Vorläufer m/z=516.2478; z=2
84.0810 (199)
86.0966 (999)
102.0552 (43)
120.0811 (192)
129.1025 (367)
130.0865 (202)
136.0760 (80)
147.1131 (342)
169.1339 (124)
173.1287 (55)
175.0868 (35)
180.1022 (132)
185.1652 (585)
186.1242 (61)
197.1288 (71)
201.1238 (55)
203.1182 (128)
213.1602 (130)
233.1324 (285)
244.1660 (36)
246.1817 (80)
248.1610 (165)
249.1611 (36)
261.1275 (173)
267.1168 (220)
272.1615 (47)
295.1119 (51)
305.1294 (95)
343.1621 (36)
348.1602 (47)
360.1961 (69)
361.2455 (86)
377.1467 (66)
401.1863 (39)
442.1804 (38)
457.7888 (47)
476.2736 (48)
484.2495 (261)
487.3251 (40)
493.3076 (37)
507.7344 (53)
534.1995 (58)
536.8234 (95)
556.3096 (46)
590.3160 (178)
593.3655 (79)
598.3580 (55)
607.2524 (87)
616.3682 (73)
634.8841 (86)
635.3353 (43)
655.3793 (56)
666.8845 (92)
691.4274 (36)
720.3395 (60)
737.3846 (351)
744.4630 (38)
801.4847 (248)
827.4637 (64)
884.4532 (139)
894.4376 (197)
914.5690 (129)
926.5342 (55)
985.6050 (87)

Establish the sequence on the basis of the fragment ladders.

For the precursor at m/z 516.2478 in charge state 2+, the neutral mass is 1030.481 Da.

The y series is read from the C-terminus and starts from water plus a proton (19.018):
y1 147.1131: +128.0953 = K
y2 248.1610: +101.0479 = T
y3 361.2455: +113.0845 = L/I
y4 476.2736: +115.0281 = D
y5 590.3160: +114.0424 = N
y6 737.3846: +147.0686 = F
y7 884.4532: +147.0686 = F
Mass difference, last y ion to MH+: 147.04 = M(+15.99)

b ladder, read from the N-terminal end, beginning with a proton (1.007):
b2 295.1119: +294.1046 = a gap that could be F + M(+15.99), or M + Y
b3 442.1804: +147.0685 = F

Spectrum assigned to M(ox)FFNDLTK (calc. 1030.479 Da). Caveat: nothing in these steps tells L from I.

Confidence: 99%
Marked peaks:
* 147.1131 = y1
* 248.1610 = y2
* 361.2455 = y3
* 476.2736 = y4
* 590.3160 = y5
* 737.3846 = y6
* 884.4532 = y7
* 295.1119 = b2
* 442.1804 = b3
* 129.1025 = y1-18
* 130.0865 = y1-17
* 607.2524 = b5-64
* 720.3395 = b6-64
* 267.1168 = a2
* 484.2495 = parent-64^2
* 507.7344 = parent-17^2
* 343.1621 = int(NDL)
* 377.1467 = int(FND)
* 84.0810 = immonium K-17
* 86.0966 = immonium L/I
* 120.0811 = immonium F
* 249.1611 = y2+i